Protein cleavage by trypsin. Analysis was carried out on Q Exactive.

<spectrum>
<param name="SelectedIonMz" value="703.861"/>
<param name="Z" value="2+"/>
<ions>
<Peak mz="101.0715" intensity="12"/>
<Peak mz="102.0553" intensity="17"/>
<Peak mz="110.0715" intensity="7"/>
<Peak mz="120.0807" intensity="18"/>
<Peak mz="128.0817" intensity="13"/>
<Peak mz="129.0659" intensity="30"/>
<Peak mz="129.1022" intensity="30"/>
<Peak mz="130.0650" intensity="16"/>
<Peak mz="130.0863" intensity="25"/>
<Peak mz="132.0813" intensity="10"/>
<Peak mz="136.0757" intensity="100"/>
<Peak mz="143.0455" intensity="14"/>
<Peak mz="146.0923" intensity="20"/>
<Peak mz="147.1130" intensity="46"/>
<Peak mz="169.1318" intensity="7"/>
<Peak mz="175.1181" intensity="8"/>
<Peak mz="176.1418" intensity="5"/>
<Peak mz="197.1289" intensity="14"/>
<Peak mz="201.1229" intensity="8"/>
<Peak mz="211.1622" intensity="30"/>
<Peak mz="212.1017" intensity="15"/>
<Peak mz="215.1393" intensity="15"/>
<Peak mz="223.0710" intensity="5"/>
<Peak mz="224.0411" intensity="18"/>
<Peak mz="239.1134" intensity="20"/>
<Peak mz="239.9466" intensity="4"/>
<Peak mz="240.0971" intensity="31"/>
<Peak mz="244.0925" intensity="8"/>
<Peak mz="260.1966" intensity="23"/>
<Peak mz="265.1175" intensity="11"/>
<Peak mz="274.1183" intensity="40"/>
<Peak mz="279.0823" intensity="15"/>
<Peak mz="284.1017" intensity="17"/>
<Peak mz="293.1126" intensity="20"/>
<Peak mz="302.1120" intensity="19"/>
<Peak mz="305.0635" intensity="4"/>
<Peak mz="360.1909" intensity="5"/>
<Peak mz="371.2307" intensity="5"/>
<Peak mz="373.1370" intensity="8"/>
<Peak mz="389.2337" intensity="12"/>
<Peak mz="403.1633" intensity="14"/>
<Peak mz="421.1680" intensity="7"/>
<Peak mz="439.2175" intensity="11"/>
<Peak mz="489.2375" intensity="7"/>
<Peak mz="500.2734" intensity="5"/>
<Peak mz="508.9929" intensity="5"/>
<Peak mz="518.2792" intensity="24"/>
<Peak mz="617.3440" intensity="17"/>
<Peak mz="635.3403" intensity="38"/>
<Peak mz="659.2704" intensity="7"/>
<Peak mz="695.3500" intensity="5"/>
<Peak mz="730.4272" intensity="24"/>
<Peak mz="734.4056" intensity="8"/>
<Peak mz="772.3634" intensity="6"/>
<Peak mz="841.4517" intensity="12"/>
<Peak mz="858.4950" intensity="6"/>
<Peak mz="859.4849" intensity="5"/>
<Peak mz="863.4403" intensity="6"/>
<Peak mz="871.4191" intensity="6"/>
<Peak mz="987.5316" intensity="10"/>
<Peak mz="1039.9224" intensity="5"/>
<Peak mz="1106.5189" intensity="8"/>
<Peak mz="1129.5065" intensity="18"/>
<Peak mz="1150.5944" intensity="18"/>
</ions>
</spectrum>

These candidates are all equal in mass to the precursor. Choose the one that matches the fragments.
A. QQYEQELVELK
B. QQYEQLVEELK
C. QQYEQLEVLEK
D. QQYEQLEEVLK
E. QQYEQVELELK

Option B, QQYEQLVEELK.

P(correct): 0.99
Interpreted peaks: 101.0715 (a1), 102.0553 (imm(E)), 129.1022 (y1-H2O), 130.0863 (y1-NH3), 136.0757 (imm(Y)), 147.1130 (y1), 239.1134 (b2-H2O), 240.0971 (b2-NH3), 260.1966 (y2), 265.1175 (internal-YE-CO), 293.1126 (internal-YE), 371.2307 (y3-H2O), 389.2337 (y3), 403.1633 (b3-NH3), 421.1680 (internal-QYE), 500.2734 (y4-H2O), 518.2792 (y4), 617.3440 (y5), 659.2704 (b5-H2O), 695.3500 (precursor-NH3^2), 730.4272 (y6), 772.3634 (b6-H2O), 841.4517 (y7-NH3), 858.4950 (y7), 871.4191 (b7-H2O), 987.5316 (y8), 1129.5065 (b9-H2O), 1150.5944 (y9)